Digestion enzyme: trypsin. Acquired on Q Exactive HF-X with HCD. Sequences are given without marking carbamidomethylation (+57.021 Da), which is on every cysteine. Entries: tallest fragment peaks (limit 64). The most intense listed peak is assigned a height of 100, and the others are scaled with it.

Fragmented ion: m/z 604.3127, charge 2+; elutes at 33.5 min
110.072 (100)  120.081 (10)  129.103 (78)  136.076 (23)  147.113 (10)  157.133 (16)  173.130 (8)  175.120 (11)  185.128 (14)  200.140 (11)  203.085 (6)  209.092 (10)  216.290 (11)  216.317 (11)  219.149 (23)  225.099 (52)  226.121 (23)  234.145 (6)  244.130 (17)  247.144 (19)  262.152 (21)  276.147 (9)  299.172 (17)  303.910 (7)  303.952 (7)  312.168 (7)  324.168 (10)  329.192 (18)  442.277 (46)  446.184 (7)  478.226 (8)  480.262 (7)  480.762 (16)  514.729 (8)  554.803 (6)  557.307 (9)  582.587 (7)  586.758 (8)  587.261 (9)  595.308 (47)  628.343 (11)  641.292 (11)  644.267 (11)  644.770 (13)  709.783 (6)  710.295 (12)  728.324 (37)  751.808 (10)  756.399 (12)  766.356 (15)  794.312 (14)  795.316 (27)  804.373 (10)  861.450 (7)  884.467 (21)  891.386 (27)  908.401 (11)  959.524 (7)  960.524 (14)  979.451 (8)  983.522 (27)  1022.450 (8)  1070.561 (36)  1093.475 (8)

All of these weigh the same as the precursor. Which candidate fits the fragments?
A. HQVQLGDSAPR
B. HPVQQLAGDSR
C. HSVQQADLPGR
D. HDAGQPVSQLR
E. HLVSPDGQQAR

C, peptide HSVQQADLPGR.

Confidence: very strong
Ions assigned: y1 (175.12), y3 (329.19), y4 (442.28), y5 (557.31), y6 (628.34), y7 (756.40), y8 (884.47), y9 (983.52), y10 (1070.56), b2 (225.10), b3 (324.17), b7 (766.36), y3-NH3 (312.17), precursor-H2O 2+ (595.31), immonium H (110.07)